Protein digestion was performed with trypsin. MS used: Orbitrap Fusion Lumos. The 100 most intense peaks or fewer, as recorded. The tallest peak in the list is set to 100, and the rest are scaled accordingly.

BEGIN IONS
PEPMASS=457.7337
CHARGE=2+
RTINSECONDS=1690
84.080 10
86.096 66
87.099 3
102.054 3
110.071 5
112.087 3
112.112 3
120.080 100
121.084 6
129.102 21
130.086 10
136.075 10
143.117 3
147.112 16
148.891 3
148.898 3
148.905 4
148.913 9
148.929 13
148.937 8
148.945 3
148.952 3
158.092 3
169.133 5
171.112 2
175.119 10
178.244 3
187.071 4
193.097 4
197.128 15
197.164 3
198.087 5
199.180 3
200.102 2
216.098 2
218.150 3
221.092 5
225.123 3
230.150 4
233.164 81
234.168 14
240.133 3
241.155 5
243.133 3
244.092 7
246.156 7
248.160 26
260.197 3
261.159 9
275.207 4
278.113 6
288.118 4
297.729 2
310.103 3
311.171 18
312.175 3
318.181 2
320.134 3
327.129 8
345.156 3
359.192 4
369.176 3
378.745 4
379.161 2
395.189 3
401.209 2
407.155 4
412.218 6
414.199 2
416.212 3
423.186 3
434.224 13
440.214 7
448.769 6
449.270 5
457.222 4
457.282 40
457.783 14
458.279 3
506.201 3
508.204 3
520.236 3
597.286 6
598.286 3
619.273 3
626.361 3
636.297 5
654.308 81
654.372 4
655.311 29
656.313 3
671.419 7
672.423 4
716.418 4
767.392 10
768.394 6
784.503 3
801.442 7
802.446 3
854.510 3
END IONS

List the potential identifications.
* FIGYGETK, probability 0.99

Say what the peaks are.
84.080 -> imm. K-NH3; 86.096 -> imm. L/I; 87.099 -> imm. L/I isotope; 102.054 -> imm. E; 120.080 -> imm. F; 121.084 -> imm. F isotope; 129.102 -> y1-H2O; 130.086 -> y1-NH3; 136.075 -> imm. Y; 143.117 -> int. IG-CO; 147.112 -> y1; 171.112 -> int. IG; 187.071 -> int. GE; 193.097 -> int. GY-CO; 221.092 -> int. GY; 230.150 -> y2-H2O; 233.164 -> a2; 234.168 -> a2 isotope; 248.160 -> y2; 261.159 -> b2; 278.113 -> int. GYG; 288.118 -> int. GET; 318.181 -> b3; 359.192 -> y3-H2O; 407.155 -> int. GYGE; 416.212 -> y4-H2O; 434.224 -> y4; 597.286 -> y5; 598.286 -> y5 isotope; 636.297 -> y6-H2O; 654.308 -> y6; 655.311 -> y6 isotope; 656.313 -> y6 2nd isotope; 767.392 -> y7; 768.394 -> y7 isotope

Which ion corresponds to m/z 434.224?
The identity of the m/z 434.224 peak is y4: the last 4 residues (GETK), charge 1+.

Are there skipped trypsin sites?
There are none.